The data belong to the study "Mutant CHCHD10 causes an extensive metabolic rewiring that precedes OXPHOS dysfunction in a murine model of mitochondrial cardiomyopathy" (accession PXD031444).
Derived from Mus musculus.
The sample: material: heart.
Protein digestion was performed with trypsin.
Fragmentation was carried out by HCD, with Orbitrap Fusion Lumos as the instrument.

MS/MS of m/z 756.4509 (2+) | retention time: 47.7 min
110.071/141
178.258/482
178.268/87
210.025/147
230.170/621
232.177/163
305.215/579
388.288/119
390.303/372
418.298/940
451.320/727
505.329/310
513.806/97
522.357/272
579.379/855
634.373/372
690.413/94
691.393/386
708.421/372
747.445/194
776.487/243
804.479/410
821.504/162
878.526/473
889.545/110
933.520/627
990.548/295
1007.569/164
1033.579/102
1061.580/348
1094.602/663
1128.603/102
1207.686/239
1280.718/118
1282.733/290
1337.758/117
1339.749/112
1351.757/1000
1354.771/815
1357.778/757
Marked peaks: whole tag 305.22, a1 390.30, b1 418.30, y1 451.32, b2 505.33, y2 522.36, y3 579.38, b3 634.37, y4-H2O 690.41, b4 691.39, y4 708.42, parent-H2O 2+ 747.45, a5 776.49, b5 804.48, y5 821.50, y6 878.53, b6 933.52, b7 990.55, y7 1007.57, a8 1033.58, b8 1061.58, y8 1094.60
Proposed sequence: [TMTpro]-LSEGLEGAK[TMTpro] - high
PTMs: a TMTpro tag on the N-terminus and a TMTpro tag on K9 | Formula: C54[13C]14H116N12[15N]4O21 | Calculated monoisotopic mass: 1510.8852 Da | Precursor error: +1.4 ppm | Matched intensity: 62% | Backbone bonds with an ion: 8 of 8 | Protein's organism: Mus musculus